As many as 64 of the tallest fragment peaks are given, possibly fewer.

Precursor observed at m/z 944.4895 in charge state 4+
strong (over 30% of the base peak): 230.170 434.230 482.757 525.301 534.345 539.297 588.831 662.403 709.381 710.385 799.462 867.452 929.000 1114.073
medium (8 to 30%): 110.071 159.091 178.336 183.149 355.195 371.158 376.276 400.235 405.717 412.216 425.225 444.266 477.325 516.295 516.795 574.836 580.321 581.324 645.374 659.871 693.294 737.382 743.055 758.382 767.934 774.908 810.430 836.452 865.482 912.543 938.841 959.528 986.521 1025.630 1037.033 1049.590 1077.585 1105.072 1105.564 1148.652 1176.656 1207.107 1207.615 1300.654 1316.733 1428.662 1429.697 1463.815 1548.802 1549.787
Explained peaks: 376.276 = y(1), 477.325 = y(2), 534.345 = y(3), 662.403 = y(4), 799.462 = y(5), 400.235 = y(5) 2+, 912.543 = y(6), 1025.630 = y(7), 1463.815 = y(10), 767.934 = y(11) 2+, 836.452 = y(12) 2+, 929.000 = y(14) 2+, 986.521 = y(15) 2+, 1037.033 = y(16) 2+, 1114.073 = y(18) 2+, 743.055 = y(18) 3+, 1207.107 = y(20) 2+, 444.266 = b(2), 581.324 = b(3), 709.381 = b(4), 355.195 = b(4) 2+, 810.430 = b(5), 405.717 = b(5) 2+, 867.452 = b(6), 434.230 = b(6) 2+, 482.757 = b(7) 2+, 1077.585 = b(8), 539.297 = b(8) 2+, 1176.656 = b(9), 588.831 = b(9) 2+, 710.385 = b(11) 2+, 1548.802 = b(12), 774.908 = b(12) 2+, 645.374 = y(4)-NH3, 1105.072 = y(18)-H2O 2+, 1105.564 = y(18)-NH3 2+, 425.225 = b(6)-H2O 2+, 580.321 = b(9)-NH3 2+, 1049.590 = a(8), 371.158 = PGTN(deam) internal, 110.071 = imm. H, 159.091 = imm. W, 230.170 = tag ion, 1207.615 = y(20) 2+ isotope
Peptide candidates:
  (tmt)-VDHQTGPIVWGEPGTN(deam)GQHAFYQLIHQGTK(tmt)	almost certain
Modified residues: a TMT 6/10/11-plex tag on the N-terminus, deamidation on N16 and a TMT 6/10/11-plex tag on K30 | Theoretical neutral mass: 3773.9320 Da | Bonds covered: 24 of 29 | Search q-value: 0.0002 | Protein: Glucose-6-phosphate isomerase (GPI, P06744) | Organism: Homo sapiens | Residues whose order the peaks leave open: V1-D2, P13-G14, G17-Q18, F21-Q23

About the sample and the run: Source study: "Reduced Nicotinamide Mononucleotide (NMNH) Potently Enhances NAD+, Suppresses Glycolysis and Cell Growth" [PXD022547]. The material is from Homo sapiens. Experimental condition: material: cultured cells. The proteins underwent trypsin digestion. Note that the data were acquired on Orbitrap Fusion Lumos with HCD fragmentation.